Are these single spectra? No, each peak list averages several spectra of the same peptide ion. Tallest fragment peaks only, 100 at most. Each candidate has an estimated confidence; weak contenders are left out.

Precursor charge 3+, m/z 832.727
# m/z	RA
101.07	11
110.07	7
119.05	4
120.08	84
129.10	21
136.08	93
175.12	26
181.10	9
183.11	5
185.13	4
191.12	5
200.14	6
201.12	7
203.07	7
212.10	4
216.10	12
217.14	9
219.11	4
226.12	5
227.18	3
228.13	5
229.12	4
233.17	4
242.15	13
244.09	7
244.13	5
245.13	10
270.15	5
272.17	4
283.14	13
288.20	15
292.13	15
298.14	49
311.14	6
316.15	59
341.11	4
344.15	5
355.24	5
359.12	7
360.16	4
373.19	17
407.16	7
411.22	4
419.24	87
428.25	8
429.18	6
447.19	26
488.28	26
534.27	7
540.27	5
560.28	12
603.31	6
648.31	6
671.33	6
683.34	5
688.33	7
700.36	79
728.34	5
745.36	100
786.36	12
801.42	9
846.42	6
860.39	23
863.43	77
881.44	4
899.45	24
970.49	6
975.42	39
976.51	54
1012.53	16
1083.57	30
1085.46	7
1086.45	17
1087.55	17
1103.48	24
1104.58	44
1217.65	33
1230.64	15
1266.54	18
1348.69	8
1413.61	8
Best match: DKLAQDDLLAFYQDDPNDPFR, 0.99
PTMs: none | Monoisotopic mass: 2495.1605 Da | Matched intensity: 57% | Bonds covered: 16 of 20 | From protein: Lipoprotein NlpI (nlpI, P0AFB1) | Protein positions: 146-166 | Order not fixed by the main ion series: D1-K2, L3-A4, Q5-D6, P19-F20
Fragment matches: {"101.07": "Imm-Q", "120.08": "Imm-F", "136.08": "Imm-Y", "175.12": "y1+", "185.13": "int LA", "191.12": "int AF-CO", "201.12": "int DL-CO", "212.10": "int PN", "216.10": "int QD-CO", "217.14": "int PF-CO", "219.11": "int AF", "226.12": "b2-H2O+", "227.18": "int LL", "229.12": "int DL", "244.09": "int QD", "244.13": "b2+", "245.13": "int PF", "270.15": "b5-NH3++", "283.14": "int FY-CO", "292.13": "int YQ", "311.14": "int FY", "344.15": "int DDL", "359.12": "int QDD", "360.16": "int DPF", "373.19": "y6++", "407.16": "int YQD", "411.22": "b4-NH3+", "419.24": "y3+", "428.25": "b4+", "534.27": "y4+", "648.31": "y5+", "671.33": "b6+", "728.34": "y6-NH3+", "745.36": "y6+", "786.36": "b7+", "860.39": "y7+", "881.44": "b8-H2O+", "899.45": "b8+", "975.42": "y8+", "1012.53": "b9+", "1083.57": "b10+", "1085.46": "y9-H2O+", "1086.45": "y9-NH3+", "1103.48": "y9+", "1230.64": "b11+", "1266.54": "y10+", "1413.61": "y11+"}

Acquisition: This one is from Escherichia coli. Acquired with HCD fragmentation.